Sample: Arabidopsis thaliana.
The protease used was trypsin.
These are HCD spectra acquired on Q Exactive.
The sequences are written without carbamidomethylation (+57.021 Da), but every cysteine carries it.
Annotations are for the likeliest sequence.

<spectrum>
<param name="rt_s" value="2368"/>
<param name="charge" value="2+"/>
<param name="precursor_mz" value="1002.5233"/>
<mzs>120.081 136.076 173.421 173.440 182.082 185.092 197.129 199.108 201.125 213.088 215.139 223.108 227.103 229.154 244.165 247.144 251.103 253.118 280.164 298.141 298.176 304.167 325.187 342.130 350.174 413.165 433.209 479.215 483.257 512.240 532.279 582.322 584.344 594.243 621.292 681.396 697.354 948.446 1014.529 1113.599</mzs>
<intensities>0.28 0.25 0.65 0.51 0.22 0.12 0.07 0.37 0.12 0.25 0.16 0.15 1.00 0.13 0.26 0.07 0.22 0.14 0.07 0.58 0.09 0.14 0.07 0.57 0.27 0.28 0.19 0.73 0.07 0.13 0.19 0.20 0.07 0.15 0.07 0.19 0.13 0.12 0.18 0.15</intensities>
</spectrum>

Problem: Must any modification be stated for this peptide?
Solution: Nope.

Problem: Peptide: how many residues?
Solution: 19 residues in total.

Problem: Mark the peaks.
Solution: [(182.082, "y1"), (253.118, "y2"), (479.215, "y4"), (594.243, "y5"), (247.144, "b2"), (304.167, "b3"), (532.279, "b5"), (1014.529, "b10"), (1113.599, "b11"), (280.164, "internal PVT-H2O"), (298.141, "internal PEA"), (298.176, "internal PVT"), (342.130, "internal DPE"), (413.165, "internal DPEA"), (433.209, "internal FGID"), (483.257, "internal PVTGQ"), (120.081, "imm(F)"), (136.076, "imm(Y)")]

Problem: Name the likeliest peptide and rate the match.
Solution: VFGIDPVTGQVVVVDPEAY (0.99)

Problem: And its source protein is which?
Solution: DNA-directed RNA polymerases IV and V subunit 3B (NRPD3B, Q39212), residues 220 to 238.

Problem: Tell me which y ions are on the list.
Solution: y1, y2, y4 and y5.

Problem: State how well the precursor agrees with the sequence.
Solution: The calculated m/z comes out at 1002.5199, for an error of +3.4 ppm.

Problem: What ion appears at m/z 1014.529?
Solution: That's b10 at m/z 1014.529, in other words the first 10 residues (VFGIDPVTGQ), charge 1+.